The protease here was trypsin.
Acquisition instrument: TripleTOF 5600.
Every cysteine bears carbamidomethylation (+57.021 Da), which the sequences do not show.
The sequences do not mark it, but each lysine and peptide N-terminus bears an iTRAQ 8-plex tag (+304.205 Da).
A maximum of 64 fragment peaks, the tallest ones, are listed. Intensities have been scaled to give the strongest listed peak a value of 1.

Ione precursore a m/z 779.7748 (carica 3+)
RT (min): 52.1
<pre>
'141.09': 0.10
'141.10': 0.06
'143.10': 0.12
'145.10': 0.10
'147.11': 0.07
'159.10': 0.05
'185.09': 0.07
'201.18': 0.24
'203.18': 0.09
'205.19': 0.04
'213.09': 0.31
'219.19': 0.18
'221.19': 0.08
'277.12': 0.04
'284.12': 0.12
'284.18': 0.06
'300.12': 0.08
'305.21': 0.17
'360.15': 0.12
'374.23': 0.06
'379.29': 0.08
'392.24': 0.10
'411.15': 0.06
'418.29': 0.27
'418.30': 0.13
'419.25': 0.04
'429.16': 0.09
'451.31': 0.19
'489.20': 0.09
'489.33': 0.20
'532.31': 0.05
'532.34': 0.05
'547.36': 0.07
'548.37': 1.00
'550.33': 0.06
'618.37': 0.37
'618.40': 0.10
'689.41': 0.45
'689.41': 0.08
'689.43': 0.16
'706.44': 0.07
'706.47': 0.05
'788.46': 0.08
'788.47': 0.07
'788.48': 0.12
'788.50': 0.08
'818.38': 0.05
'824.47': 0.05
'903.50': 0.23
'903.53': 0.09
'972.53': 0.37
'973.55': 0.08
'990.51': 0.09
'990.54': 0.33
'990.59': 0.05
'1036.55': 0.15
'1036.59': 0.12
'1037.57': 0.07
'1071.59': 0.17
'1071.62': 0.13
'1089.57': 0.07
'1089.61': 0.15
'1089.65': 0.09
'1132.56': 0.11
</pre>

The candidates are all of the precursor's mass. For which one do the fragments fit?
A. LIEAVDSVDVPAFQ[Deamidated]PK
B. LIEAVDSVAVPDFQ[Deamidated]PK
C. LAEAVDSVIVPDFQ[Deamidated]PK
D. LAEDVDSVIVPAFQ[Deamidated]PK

The answer is C. Per candidate, the matched b and y ions number 4 for A, 5 for B, 12 for C and 6 for D.

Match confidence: 98%
Fragment ions: 185.09: int PD-CO; 213.09: int PD; 360.15: int PDF; 418.29: b1; 451.31: y1; 489.33: b2; 548.37: y2; 618.37: b3; 689.41: b4; 788.48: b5; 824.47: y4; 903.50: b6; 972.53: b7-H2O; 990.54: b7; 1036.55: y6; 1071.59: b8-H2O; 1089.61: b8